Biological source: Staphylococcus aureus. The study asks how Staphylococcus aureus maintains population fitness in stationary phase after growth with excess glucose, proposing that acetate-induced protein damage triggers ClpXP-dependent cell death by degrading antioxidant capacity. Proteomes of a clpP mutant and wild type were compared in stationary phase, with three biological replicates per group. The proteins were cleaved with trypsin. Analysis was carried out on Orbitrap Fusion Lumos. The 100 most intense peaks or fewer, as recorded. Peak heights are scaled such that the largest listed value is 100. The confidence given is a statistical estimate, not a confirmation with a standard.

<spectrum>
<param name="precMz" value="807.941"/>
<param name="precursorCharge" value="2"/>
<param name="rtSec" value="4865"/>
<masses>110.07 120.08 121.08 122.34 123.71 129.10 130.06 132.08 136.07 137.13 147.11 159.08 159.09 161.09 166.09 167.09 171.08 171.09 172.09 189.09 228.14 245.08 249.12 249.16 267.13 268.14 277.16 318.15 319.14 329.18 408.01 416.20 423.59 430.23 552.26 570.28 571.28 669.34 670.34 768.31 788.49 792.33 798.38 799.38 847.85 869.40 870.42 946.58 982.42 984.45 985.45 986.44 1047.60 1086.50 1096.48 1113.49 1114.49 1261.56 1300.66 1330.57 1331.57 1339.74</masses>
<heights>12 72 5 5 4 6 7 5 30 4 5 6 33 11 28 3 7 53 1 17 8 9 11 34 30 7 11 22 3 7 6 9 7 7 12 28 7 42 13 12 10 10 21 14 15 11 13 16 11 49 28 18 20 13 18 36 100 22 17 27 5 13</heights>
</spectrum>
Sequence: YLSGFTGTSGALIISK (0.90)
Elemental formula: C74H119N17O23; Calculated mass: 1613.8665 Da; Share of listed intensity explained: 24%; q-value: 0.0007; Neutral mass: 1613.867 Da; Residues whose order the peaks leave open: Y1-L2, S3-F5, G7-T8, S9-S15
Fragment assignments: immonium F = 120.08 | immonium F 13C = 121.08 | y(1)-H2O+ = 129.10 | immonium Y = 136.07 | y(1)+ = 147.11 | a(2)+ = 249.16 | b(2)+ = 277.16 | b(6)+ = 669.34 | b(6)+ 13C = 670.34 | y(8)+ = 788.49 | y(10)+ = 946.58 | y(11)+ = 1047.60